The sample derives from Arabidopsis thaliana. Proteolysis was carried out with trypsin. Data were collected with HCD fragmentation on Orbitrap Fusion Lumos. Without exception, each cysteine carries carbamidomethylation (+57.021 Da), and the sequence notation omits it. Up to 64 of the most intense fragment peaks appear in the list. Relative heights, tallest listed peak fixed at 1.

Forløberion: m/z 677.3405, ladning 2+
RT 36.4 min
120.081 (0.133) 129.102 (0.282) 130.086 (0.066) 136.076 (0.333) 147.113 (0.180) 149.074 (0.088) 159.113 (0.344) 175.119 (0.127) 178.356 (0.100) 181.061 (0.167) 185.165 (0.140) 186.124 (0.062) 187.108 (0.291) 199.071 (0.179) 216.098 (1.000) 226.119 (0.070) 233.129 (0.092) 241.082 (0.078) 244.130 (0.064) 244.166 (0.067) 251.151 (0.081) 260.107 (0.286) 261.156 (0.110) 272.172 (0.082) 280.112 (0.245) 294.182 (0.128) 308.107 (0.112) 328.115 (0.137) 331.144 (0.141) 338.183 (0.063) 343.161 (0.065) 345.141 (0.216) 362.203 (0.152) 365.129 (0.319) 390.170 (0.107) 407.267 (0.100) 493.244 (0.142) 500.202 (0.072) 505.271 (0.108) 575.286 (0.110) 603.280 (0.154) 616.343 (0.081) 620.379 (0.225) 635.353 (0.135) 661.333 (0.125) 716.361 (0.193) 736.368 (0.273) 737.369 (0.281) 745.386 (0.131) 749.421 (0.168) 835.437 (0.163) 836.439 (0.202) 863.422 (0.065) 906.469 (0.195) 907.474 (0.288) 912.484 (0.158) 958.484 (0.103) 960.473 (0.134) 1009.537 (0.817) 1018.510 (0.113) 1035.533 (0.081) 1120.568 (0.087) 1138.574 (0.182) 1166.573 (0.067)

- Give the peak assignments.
  147.113 → y1 +K
294.182 → y2 +F
407.267 → y3 +L
620.379 → y6 +GGV
749.421 → y7 +E
912.484 → y8 +Y
1009.537 → y9 +P
505.271 → y9(2+)
1138.574 → y10 +E
216.098 → b2 +SQ
345.141 → b3 +E
129.102 → y1-H2O
130.086 → y1-NH3
1120.568 → y10-H2O
199.071 → b2-NH3
328.115 → b3-NH3
343.161 → EGGV internal
390.170 → EPY internal
603.280 → PYEGGV internal
120.081 → F immonium
136.076 → Y immonium

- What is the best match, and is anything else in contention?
  SQEPYEGGVLFK - 99%

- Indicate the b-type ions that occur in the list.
  b2 and b3.

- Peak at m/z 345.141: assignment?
  Ion: b3. m/z: 345.141. Corresponds to the first 3 residues (SQE), charge 1+.

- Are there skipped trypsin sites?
  There are none.

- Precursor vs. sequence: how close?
  That is an error of +3.9 ppm, since the calculated m/z is 677.3379.